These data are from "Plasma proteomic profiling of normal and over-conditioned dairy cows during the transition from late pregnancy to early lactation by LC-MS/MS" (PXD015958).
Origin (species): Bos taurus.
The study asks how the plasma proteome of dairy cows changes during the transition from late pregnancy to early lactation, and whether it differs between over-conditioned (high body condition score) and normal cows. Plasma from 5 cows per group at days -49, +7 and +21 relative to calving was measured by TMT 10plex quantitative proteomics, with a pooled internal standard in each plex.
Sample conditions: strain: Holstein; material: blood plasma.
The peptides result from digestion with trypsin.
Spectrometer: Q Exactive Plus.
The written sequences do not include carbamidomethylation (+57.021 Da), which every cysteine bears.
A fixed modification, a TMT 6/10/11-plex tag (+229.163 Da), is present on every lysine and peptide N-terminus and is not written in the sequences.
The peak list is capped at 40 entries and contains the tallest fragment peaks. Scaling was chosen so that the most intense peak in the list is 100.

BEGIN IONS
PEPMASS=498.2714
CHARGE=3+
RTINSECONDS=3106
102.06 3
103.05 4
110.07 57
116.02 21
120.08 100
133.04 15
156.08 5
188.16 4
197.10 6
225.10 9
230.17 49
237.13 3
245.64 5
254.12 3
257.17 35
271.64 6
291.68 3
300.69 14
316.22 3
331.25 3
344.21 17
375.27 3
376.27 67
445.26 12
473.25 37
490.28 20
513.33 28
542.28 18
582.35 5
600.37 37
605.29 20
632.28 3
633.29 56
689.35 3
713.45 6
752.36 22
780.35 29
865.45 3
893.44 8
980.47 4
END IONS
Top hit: NECFLSHK, secure
Modifications: only the fixed ones
Elemental formula: C60[13C]8H107N15[15N]2O18S
Calculated mass: 1491.7910 Da
Share of listed intensity explained: 86%
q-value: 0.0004
Fragment assignments: immonium E 102.06; immonium H 110.07; immonium F 120.08; immonium C(cam) 133.04; int(SH-CO) 197.10; int(SH) 225.10; tag ion 230.17; y2++ 257.17; y3-H2O++ 291.68; y3++ 300.69; a1 316.22; b1 344.21; y1 376.27; a2 445.26; b2 473.25; y2 513.33; y3-H2O 582.35; y3 600.37; a3 605.29; b3 633.29; y4 713.45; a4 752.36; b4 780.35; b5 893.44; b6 980.47